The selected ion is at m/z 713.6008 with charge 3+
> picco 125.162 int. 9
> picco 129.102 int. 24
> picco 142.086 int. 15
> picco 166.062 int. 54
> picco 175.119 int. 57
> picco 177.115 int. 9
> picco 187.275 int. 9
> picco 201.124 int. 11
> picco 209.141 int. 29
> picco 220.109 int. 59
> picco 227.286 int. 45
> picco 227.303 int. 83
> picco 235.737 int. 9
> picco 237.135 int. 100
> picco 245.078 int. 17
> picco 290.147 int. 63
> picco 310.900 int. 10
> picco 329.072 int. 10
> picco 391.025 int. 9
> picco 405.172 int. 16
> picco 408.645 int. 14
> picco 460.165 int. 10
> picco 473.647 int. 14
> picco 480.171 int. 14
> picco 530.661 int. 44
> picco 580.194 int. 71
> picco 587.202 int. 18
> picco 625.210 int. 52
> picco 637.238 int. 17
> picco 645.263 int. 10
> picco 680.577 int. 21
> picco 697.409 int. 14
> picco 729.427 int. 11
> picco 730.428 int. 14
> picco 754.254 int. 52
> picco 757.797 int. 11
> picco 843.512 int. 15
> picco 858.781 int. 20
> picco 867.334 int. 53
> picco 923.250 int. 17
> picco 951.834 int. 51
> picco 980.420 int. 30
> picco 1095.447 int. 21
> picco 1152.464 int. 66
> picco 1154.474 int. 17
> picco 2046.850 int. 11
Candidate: VHK[+58.0055]EC[+45.9877]C[+45.9877]HGDLLEC[+45.9877]ADDR (0.75)
Peaks accounted for: b2 237.14, b9²⁺ 580.19, y10 1152.46, y2 290.15, y1 175.12, y7 867.33, y6 754.25, y5 625.21, y15²⁺ 951.83, y8 980.42, a2 209.14, y9 1095.45, y16³⁺ 680.58, y14²⁺ 858.78, y3 405.17, b12²⁺ 757.80, y11²⁺ 645.26

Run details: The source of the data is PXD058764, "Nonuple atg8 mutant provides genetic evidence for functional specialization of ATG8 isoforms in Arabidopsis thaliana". The specimen is from Arabidopsis thaliana. Sample conditions: strain: Col-0; material: seedlings, 7-day-old; extract: streptavidin pull-down of biotinylated proteins, on-bead trypsin digest. The proteins underwent trypsin digestion. Instrument: Orbitrap Exploris 480, HCD.